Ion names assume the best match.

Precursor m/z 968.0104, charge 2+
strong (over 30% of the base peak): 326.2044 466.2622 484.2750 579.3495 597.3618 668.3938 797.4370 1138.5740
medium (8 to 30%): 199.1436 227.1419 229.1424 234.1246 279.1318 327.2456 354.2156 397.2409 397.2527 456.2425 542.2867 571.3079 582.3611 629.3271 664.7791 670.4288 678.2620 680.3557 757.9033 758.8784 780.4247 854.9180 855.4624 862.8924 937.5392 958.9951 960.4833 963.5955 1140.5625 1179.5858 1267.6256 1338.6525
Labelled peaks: 680.3557 [y6]; 1138.5740 [y10]; 1267.6256 [y11]; 1338.6525 [y12]; 227.1419 [b2]; 326.2044 [b3]; 397.2409 [b4]; 484.2750 [b5]; 597.3618 [b6]; 668.3938 [b7]; 797.4370 [b8]; 466.2622 [b5-H2O]; 579.3495 [b6-H2O]; 199.1436 [a2]; 958.9951 [precursor-H2O++]
Proposed peptides:
* [+26.0157]-SLVASLAEPDFVVTDFAK - tentative

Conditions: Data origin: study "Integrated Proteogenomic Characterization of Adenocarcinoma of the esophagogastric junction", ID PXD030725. Biological source: Homo sapiens. Conditions of this sample: material: esophagogastric junction tissue. Digest: trypsin. Instrument used: autoflex.